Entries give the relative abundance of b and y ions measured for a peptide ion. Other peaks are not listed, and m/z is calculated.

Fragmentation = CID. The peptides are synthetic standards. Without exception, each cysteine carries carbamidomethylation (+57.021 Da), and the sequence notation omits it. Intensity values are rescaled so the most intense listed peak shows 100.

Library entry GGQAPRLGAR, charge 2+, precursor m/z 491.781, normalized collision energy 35
- (175.119, 39) y1
- (243.109, 72) b3
- (246.156, 6) y2
- (284.154, 3) b6++
- (286.685, 17) y5++
- (303.178, 25) y3
- (314.146, 36) b4
- (335.211, 42) y6++
- (369.206, 3) b8++
- (370.730, 25) y7++
- (404.725, 3) b9++
- (416.262, 44) y4
- (434.759, 8) y8++
- (463.270, 11) y9++
- (567.300, 22) b6
- (669.415, 19) y6
- (680.384, 31) b7
- (737.405, 8) b8
- (740.453, 6) y7
- (808.442, 100) b9

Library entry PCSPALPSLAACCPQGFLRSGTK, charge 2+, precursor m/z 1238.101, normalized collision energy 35
- (392.214, 2) y4
- (513.213, 6) b5
- (548.315, 4) y5
- (626.297, 19) b6
- (661.399, 5) y6
- (723.349, 2) b7
- (808.468, 3) y7
- (833.414, 3) y15++
- (865.489, 7) y8
- (923.466, 4) b9
- (925.456, 22) y17++
- (981.998, 6) y18++
- (993.548, 2) y9
- (994.503, 6) b10
- (1017.517, 3) y19++
- (1042.497, 3) b19++
- (1066.043, 55) y20++
- (1090.600, 23) y10
- (1109.559, 36) y21++
- (1114.524, 5) b21++
- (1165.048, 2) b22++
- (1189.574, 6) y22++
- (1225.570, 2) b12
- (1250.631, 13) y11
- (1385.601, 4) b13
- (1410.662, 14) y12
- (1481.699, 20) y13
- (1482.654, 16) b14
- (1552.736, 27) y14
- (1610.712, 3) b15
- (1665.820, 8) y15
- (1667.734, 2) b16
- (1752.852, 4) y16
- (1814.802, 3) b17
- (1849.905, 100) y17
- (1927.886, 2) b18
- (1962.989, 4) y18

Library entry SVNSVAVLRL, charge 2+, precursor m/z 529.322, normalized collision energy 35
- (187.108, 3) b2
- (288.203, 11) y2
- (301.151, 2) b3
- (388.183, 2) b4
- (401.287, 9) y3
- (436.272, 4) y8++
- (463.775, 100) b9++
- (487.251, 16) b5
- (500.355, 10) y4
- (558.288, 3) b6
- (571.393, 50) y5
- (657.357, 3) b7
- (670.461, 4) y6
- (757.493, 3) y7
- (770.441, 4) b8
- (871.536, 9) y8
- (926.542, 4) b9

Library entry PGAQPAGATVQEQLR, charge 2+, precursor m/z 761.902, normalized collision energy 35
- (226.119, 4) b3
- (354.177, 3) b4
- (416.262, 5) y3
- (451.230, 4) b5
- (501.272, 5) y9++
- (522.267, 8) b6
- (545.304, 3) y4
- (579.289, 1) b7
- (585.317, 2) y11++
- (649.347, 100) y12++
- (673.363, 13) y5
- (684.865, 21) y13++
- (713.376, 2) y14++
- (850.442, 4) b10
- (873.479, 2) y7
- (944.516, 1) y8
- (1001.537, 35) y9
- (1072.575, 10) y10
- (1107.543, 3) b12
- (1169.627, 9) y11
- (1297.686, 20) y12
- (1425.745, 1) y14

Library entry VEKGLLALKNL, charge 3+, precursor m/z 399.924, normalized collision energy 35
- (132.102, 3) y1
- (179.110, 4) b3++
- (229.118, 19) b2
- (244.166, 21) y4++
- (246.145, 6) y2
- (264.163, 3) b5++
- (279.684, 50) y5++
- (320.705, 51) b6++
- (336.226, 28) y6++
- (356.224, 68) b7++
- (357.213, 9) b3
- (374.240, 47) y3
- (412.766, 3) b8++
- (414.235, 1) b4
- (476.813, 9) b9++
- (485.326, 32) y9++
- (487.324, 93) y4
- (527.319, 25) b5
- (533.835, 47) b10++
- (549.848, 69) y10++
- (558.361, 100) y5
- (640.403, 37) b6
- (671.445, 3) y6
- (711.440, 16) b7
- (824.524, 3) b8

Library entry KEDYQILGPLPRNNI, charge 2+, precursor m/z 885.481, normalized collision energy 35
- (373.172, 11) b3
- (497.296, 2) y9++
- (516.289, 4) y4
- (536.235, 6) b4
- (579.314, 3) b10++
- (613.342, 85) y5
- (617.867, 1) y11++
- (664.294, 8) b5
- (705.891, 6) b12++
- (726.426, 5) y6
- (762.912, 10) b13++
- (777.378, 34) b6
- (819.934, 31) b14++
- (821.433, 10) y14++
- (823.478, 59) y7
- (880.500, 27) y8
- (890.462, 7) b7
- (947.483, 23) b8
- (993.584, 100) y9
- (1044.536, 2) b9
- (1106.668, 37) y10
- (1157.620, 51) b10
- (1234.727, 18) y11
- (1254.673, 2) b11
- (1397.790, 28) y12
- (1410.774, 2) b12
- (1512.817, 12) y13
- (1641.859, 8) y14

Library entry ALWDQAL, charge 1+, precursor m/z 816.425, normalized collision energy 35
- (331.198, 1) y3
- (371.208, 2) b3
- (446.225, 3) y4
- (486.235, 5) b4
- (614.293, 30) b5
- (632.304, 14) y5
- (685.330, 100) b6

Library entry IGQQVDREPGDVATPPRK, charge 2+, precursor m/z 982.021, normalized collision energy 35
- (497.319, 6) y4
- (598.289, 21) b11++
- (598.367, 4) y5
- (641.325, 13) b6
- (661.862, 30) y12++
- (669.404, 3) y6
- (768.473, 76) y7
- (797.426, 4) b7
- (832.939, 3) y15++
- (896.969, 4) y16++
- (908.969, 25) b17++
- (926.469, 16) b8
- (1037.574, 21) y10
- (1166.616, 4) y11
- (1195.570, 100) b11
- (1294.639, 3) b12
- (1322.718, 7) y12
- (1365.676, 3) b13
- (1437.745, 1) y13
- (1466.723, 6) b14

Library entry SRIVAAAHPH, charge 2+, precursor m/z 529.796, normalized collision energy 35
- (156.077, 2) y1
- (253.130, 30) y2
- (357.224, 1) b3
- (390.188, 9) y3
- (403.735, 15) b8++
- (452.262, 8) b9++
- (461.226, 36) y4
- (598.367, 2) b6
- (603.300, 1) y6
- (669.404, 10) b7
- (702.368, 2) y7
- (806.463, 100) b8
- (903.516, 2) b9

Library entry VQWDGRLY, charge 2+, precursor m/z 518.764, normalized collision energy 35
- (182.081, 2) y1
- (228.134, 30) b2
- (295.165, 2) y2
- (405.201, 3) y6++
- (414.214, 9) b3
- (428.227, 5) b7++
- (469.230, 8) y7++
- (508.288, 8) y4
- (529.241, 2) b4
- (623.315, 15) y5
- (742.363, 3) b6
- (809.394, 100) y6
- (855.447, 4) b7